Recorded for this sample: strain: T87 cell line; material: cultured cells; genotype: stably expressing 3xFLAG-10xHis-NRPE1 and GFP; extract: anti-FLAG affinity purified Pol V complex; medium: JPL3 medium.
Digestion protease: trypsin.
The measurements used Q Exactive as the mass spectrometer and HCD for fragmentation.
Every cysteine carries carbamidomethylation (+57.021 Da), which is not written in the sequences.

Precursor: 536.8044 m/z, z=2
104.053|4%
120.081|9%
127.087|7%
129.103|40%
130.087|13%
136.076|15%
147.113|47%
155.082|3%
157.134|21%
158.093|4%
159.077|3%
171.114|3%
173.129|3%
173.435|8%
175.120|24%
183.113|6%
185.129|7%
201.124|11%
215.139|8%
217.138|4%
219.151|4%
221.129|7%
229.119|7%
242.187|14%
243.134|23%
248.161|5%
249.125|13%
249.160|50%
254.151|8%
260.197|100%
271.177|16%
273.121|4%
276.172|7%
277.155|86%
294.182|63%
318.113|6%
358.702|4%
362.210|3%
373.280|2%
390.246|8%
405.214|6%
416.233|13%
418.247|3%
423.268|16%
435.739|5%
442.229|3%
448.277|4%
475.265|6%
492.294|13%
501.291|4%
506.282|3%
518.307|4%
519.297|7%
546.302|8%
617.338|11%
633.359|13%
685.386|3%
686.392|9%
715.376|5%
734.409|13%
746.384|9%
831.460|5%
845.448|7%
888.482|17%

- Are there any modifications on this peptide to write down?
  No modifications to list.

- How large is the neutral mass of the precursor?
  1071.594 Da, found by subtracting 1.00728 from the m/z and multiplying the difference by 2.

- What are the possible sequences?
  ALGPTGQTVTK, 99%

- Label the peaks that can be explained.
  147.113  y1
248.161  y2
448.277  y4
633.359  y6
734.409  y7
831.460  y8
416.233  y8²⁺
888.482  y9
501.291  y10²⁺
185.129  b2
129.103  y1-H2O
130.087  y1-NH3
358.702  y7-H2O²⁺
435.739  y9-H2O²⁺
157.134  a2

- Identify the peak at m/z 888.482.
  What appears at m/z 888.482 is y9, namely the last 9 residues (GPTGQTVTK), charge 1+.